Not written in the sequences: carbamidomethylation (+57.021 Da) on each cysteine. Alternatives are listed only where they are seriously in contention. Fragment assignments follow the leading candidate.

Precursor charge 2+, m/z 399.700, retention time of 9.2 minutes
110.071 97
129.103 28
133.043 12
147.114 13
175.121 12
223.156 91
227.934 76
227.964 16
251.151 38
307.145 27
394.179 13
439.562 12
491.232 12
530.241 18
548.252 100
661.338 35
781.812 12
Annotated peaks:
ion	m/z
y5	548.252
imm. H	110.071
a2	223.156
b2	251.151
y6	661.338
y1-H2O	129.103
y2	307.145
y5-H2O	530.241
y3	394.179
y1	147.114
imm. C(cam)	133.043
y4	491.232
Peptide call: HIGPSCK
Probability: 0.99
Molecular formula: C33H55N11O10S
Cleavages seen: 6 of 6
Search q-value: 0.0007
Protein: Ethanolamine-phosphate phospho-lyase (Etnppl, Q8BWU8)
Position in protein: 17-23
Neutral mass: 797.385 Da
Residues whose order the peaks leave open: none

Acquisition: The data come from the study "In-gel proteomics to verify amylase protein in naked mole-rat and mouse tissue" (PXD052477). Species listed for the study: Mus musculus and Heterocephalus glaber. Sample conditions: extract: in-gel tryptic digest. The proteins had been digested by trypsin. MS2 spectra: HCD, acquired on Orbitrap Exploris 480.